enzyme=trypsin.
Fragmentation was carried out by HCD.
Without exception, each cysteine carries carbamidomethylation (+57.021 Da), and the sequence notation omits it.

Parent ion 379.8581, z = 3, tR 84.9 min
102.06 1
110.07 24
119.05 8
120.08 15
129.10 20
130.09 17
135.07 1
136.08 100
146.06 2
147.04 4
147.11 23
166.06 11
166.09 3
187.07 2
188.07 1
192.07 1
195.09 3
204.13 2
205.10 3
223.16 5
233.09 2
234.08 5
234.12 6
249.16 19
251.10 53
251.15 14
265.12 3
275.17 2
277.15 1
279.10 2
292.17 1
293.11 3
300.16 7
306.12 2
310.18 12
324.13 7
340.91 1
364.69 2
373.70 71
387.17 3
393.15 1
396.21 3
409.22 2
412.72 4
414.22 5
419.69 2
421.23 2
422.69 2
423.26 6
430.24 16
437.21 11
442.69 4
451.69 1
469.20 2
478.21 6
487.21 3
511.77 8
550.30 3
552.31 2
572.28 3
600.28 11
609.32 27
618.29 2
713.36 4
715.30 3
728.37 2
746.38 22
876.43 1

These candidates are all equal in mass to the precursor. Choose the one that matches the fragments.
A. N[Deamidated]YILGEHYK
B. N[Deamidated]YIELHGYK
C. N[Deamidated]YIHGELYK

The answer is C, N[Deamidated]YIHGELYK.

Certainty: 99%
Explained peaks: imm E at 102.06 | imm H at 110.07 | y1-18 at 129.10 | y1-17 at 130.09 | imm Y at 136.08 | y1 at 147.11 | internal GE at 187.07 | internal HG at 195.09 | internal IH-28 at 223.16 | internal YI-28 at 249.16 | a2 at 251.10 | internal IH at 251.15 | internal YI at 277.15 | b2 at 279.10 | y2-18 at 292.17 | internal GEL at 300.16 | internal HGE-18 at 306.12 | y2 at 310.18 | internal HGE at 324.13 | y6-18^2 at 364.69 | y6^2 at 373.70 | y7-18^2 at 421.23 | y3 at 423.26 | y7^2 at 430.24 | internal IHGE at 437.21 | y8^2 at 511.77 | y4 at 552.31 | y5 at 609.32 | b6 at 715.30 | y6-18 at 728.37 | y6 at 746.38